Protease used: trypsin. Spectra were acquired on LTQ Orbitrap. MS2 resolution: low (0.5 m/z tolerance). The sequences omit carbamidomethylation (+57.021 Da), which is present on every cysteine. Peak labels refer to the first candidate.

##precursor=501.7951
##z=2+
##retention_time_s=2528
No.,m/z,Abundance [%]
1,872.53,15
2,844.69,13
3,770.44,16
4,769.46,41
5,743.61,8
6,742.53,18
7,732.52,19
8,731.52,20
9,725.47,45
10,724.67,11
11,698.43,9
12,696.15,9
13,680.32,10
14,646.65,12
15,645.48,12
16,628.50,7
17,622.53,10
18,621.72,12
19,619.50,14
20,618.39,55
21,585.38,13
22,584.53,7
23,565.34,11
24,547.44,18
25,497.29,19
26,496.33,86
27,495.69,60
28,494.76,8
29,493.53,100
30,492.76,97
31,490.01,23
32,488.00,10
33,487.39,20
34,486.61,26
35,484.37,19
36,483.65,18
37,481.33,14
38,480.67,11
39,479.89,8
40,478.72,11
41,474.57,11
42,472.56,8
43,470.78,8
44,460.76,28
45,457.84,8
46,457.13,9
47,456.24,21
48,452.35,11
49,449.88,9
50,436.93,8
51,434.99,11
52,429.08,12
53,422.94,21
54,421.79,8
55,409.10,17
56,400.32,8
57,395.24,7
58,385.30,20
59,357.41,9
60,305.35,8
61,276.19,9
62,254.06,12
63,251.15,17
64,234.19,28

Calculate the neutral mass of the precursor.
1001.576 Da [(m/z − 1.00728) × 2].

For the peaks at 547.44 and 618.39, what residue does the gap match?
The gap amounts to 70.95; the matching residue is alanine (A) at residue mass 71.04.

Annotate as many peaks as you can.
234.19 → y2
305.35 → y3
547.44 → y5
618.39 → y6
731.52 → y7
844.69 → y8
422.94 → y8^2
385.30 → b4
456.24 → b5
585.38 → b6
698.43 → b7
769.46 → b8
400.32 → y4-H2O
492.76 → parent-H2O^2
457.13 → b5 M+1
619.50 → y6 M+1
770.44 → b8 M+1

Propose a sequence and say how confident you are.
{"ASLLAELASK": "near certain, 99%"}